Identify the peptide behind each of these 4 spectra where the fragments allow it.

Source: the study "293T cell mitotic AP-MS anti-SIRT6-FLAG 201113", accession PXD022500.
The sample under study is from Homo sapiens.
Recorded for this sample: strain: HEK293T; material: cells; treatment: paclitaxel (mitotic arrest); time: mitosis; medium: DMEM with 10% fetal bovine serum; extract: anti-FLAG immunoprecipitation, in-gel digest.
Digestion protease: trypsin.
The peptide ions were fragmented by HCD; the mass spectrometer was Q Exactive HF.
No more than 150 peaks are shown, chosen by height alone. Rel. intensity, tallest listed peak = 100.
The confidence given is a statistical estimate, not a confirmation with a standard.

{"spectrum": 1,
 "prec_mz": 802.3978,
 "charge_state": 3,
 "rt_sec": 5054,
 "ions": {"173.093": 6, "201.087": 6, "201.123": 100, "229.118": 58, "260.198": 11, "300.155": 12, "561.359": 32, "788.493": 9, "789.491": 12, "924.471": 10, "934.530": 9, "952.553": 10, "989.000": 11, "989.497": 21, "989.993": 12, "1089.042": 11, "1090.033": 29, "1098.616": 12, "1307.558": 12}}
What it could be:
- DLAEEGVLEEAEFYNITSLIK + a sodium ion in place of a proton (+21.982 Da) (site open), 40%
- something else, 60%
Assignments: 173.093 AE-28 internal, 201.087 AE internal, 201.123 a2, 229.118 b2, 260.198 y2, 300.155 b3, 561.359 y5, 788.493 y7, 924.471 y16(2+), 934.530 y8-17, 989.000 y17(2+), 989.497 y17(2+) isotope, 989.993 y17(2+) 2nd isotope, 1089.042 y19(2+), 1098.616 y9, 1307.558 b12

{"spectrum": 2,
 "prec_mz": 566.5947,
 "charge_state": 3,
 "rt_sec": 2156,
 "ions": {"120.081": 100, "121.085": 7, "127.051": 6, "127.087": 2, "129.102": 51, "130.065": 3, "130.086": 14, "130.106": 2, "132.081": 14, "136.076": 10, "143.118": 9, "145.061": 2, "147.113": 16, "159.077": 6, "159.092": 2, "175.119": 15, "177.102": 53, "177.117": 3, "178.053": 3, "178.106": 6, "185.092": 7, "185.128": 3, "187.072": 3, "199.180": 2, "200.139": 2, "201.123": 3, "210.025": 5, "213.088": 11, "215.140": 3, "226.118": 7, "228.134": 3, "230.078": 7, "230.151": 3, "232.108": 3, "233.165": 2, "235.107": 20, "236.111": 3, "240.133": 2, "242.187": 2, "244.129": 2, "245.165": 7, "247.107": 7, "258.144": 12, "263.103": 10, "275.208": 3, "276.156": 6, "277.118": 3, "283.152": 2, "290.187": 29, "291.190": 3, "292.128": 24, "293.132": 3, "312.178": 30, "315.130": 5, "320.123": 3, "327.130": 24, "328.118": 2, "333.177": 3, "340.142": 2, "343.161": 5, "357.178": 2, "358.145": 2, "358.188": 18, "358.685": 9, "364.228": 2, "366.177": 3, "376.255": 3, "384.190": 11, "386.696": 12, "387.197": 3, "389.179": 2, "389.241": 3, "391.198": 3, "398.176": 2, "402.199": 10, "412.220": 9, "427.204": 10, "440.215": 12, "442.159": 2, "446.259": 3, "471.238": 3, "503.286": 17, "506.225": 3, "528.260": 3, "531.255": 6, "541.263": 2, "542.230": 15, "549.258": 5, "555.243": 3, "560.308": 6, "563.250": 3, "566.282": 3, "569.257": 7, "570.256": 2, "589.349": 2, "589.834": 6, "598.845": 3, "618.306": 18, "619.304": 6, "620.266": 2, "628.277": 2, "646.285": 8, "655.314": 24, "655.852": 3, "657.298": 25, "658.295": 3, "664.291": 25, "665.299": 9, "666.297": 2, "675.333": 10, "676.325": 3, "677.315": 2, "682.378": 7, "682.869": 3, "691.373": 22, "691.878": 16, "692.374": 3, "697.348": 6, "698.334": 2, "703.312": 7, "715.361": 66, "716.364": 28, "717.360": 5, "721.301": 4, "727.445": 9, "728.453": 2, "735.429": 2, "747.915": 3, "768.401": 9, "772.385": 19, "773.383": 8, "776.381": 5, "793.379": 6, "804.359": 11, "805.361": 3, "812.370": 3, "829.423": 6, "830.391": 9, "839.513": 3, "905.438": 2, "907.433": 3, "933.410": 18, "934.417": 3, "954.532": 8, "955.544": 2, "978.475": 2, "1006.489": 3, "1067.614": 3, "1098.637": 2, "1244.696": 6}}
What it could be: unidentified

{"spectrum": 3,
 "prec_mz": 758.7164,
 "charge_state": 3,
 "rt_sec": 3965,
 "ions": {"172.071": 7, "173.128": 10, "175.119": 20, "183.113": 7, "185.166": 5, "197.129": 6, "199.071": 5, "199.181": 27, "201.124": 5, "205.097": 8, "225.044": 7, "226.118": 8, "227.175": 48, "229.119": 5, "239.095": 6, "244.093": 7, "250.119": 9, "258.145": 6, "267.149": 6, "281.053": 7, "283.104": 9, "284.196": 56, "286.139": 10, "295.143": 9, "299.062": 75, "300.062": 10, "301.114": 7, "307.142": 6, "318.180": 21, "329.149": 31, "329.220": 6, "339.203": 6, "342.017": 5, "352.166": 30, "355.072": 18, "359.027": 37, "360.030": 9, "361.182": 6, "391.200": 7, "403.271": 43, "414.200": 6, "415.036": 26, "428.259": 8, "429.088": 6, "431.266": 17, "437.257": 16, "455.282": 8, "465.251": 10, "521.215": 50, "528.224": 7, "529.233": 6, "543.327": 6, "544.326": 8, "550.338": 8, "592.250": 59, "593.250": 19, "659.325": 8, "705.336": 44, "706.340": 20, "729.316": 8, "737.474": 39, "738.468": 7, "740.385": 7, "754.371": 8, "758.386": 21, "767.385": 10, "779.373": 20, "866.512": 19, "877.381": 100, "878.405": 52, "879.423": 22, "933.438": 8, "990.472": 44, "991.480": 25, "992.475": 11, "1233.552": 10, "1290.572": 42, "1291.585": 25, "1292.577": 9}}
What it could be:
- VTSEDLILIGNELD(+57.02)LAC(+57.02)GER, 90%
Assignments: 173.128 a2, 175.119 y1, 183.113 b2-18, 201.124 b2, 283.104 GNE-18 internal, 284.196 LIG internal, 301.114 GNE internal, 361.182 y3, 414.200 IGNE internal, 521.215 y4, 592.250 y5, 593.250 y5 isotope, 705.336 y6, 706.340 y6 isotope, 740.385 b7-18, 877.381 y7, 990.472 y8, 991.480 y8 isotope, 1233.552 y10, 1290.572 y11, 1291.585 y11 isotope, 1292.577 y11 2nd isotope

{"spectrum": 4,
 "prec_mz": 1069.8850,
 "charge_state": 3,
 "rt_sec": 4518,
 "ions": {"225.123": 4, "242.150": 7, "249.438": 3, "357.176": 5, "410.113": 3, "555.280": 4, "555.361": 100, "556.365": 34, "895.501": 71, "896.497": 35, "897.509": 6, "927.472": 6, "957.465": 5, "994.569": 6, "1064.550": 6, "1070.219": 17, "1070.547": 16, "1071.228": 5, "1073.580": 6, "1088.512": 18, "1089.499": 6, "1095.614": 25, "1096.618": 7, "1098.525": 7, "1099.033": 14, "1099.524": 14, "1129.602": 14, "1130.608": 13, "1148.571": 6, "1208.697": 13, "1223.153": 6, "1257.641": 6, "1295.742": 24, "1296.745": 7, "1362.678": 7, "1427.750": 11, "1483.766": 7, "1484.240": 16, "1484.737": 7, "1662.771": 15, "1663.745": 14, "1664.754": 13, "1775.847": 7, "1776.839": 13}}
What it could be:
- LQDEYDSVLYSIVDLHSITVPQDPAVLR, carrying a sodium ion in place of a proton (+21.982 Da) at an undetermined site, 40%
- something else, 60%
Assignments: 225.123 b2-17, 242.150 b2, 357.176 b3, 555.361 y5, 556.365 y5 isotope, 895.501 y8, 896.497 y8 isotope, 994.569 y9, 1064.550 y19-17(2+), 1095.614 y10, 1096.618 y10 isotope, 1098.525 b19-18(2+), 1099.033 b19-17(2+), 1129.602 y20(2+), 1148.571 b20-17(2+), 1208.697 y11, 1295.742 y12, 1296.745 y12 isotope, 1483.766 y26(2+), 1662.771 b14, 1775.847 b15, 1776.839 b15 isotope